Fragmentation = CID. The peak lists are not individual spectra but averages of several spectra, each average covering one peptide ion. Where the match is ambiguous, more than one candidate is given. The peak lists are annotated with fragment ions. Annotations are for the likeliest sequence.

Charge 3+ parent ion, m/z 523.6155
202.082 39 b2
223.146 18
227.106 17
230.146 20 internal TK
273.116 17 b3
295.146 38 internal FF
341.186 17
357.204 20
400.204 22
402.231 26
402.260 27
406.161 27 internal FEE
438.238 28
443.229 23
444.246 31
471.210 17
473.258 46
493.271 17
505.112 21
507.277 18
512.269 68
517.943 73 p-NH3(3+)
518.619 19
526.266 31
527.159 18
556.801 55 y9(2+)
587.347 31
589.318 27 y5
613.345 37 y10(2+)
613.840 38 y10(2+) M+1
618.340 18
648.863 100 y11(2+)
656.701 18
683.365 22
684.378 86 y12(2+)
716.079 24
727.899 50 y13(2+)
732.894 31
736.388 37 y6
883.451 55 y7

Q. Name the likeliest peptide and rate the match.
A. NSAAITKFFEELAK
Estimated probability: 0.99

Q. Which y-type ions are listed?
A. y5, y6, y7, y9, y10, y11, y12 and y13.

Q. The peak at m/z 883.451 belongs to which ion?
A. Peak at m/z 883.451, assigned y7: the last 7 residues (FFEELAK), charge 1+.

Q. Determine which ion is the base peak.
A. The m/z 648.863 peak is y11(2+), meaning the last 11 residues (AITKFFEELAK), charge 2+.